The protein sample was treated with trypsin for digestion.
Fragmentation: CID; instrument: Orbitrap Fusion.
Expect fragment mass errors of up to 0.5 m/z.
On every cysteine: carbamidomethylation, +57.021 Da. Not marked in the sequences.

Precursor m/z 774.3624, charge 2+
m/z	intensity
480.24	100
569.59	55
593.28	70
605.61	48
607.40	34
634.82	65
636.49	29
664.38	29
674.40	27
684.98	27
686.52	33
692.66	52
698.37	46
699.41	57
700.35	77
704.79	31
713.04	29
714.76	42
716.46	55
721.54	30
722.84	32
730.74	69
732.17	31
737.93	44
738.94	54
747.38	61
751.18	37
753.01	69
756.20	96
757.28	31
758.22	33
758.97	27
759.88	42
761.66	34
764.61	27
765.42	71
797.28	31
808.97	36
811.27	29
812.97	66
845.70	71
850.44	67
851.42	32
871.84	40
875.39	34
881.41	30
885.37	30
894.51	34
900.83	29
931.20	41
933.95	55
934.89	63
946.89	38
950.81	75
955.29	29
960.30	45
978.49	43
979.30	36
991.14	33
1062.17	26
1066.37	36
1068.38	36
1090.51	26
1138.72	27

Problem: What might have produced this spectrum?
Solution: YDMCGAASVLGTFR
P(correct): 99%

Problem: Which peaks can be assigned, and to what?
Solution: 480.24 [y4]; 765.42 [p-18^2]; 593.28 [y5]; 850.44 [y8]; 978.49 [y10]; 1068.38 [b10]; 851.42 [y8 M+1]; 955.29 [b9]; 1138.72 [y11]; 674.40 [y6-18]

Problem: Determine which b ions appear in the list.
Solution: b9 and b10.